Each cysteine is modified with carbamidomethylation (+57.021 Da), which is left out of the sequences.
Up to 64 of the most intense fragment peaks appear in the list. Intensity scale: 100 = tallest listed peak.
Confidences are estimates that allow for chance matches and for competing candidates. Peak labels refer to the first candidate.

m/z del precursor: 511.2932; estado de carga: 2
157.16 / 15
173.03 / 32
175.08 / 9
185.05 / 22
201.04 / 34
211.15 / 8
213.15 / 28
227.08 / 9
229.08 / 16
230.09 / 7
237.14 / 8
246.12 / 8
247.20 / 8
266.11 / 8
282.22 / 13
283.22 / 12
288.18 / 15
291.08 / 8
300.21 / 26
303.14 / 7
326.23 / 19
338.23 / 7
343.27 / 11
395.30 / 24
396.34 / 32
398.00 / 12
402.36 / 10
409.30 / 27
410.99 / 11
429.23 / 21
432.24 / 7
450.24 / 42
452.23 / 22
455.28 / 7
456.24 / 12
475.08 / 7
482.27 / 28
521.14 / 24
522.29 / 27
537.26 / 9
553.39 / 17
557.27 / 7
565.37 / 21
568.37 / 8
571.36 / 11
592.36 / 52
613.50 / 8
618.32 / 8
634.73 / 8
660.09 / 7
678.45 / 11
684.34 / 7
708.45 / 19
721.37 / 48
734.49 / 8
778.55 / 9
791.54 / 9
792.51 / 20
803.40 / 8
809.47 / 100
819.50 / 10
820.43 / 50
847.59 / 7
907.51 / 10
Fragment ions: y1 = 175.08, y2 = 246.12, y3 = 409.30, y4 = 522.29, y6 = 708.45, y7 = 809.47, b2 = 213.15, b4 = 429.23, b6 = 613.50, b8 = 847.59, y1-H2O = 157.16, y7-H2O++ = 396.34, b5-H2O = 482.27, a8 = 819.50
Shortlist:
* VLTDALYAR [0.99]
Modifications: none
Calculated monoisotopic mass: 1020.5604 Da
Cleavages seen: 7 of 8
Protein's organism: Leishmania donovani
Residues whose order the peaks leave open: V1-L2

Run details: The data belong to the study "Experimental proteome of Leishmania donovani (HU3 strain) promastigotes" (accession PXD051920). Sample source (organism): Leishmania donovani. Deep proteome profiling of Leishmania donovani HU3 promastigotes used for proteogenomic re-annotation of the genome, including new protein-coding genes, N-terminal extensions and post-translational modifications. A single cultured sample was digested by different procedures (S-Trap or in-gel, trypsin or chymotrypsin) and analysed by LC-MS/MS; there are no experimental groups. Mid-log promastigotes lysed in SDS/urea buffer; S-Trap trypsin digestion or short-run SDS-PAGE in-gel digestion with trypsin or chymotrypsin; C18 desalting; nanoLC (180 min gradient, C18) on LTQ-Orbitrap Velos Pro, top-20 DDA with dynamic exclusion. Conditions of this sample: strain: HU3; material: promastigote cells; time: mid-logarithmic growth phase; medium: RPMI with 10% fetal bovine serum and hemin. Protease: trypsin. Tandem mass spectra were obtained on LTQ Orbitrap Velos. Fragment tolerance: 0.5 m/z.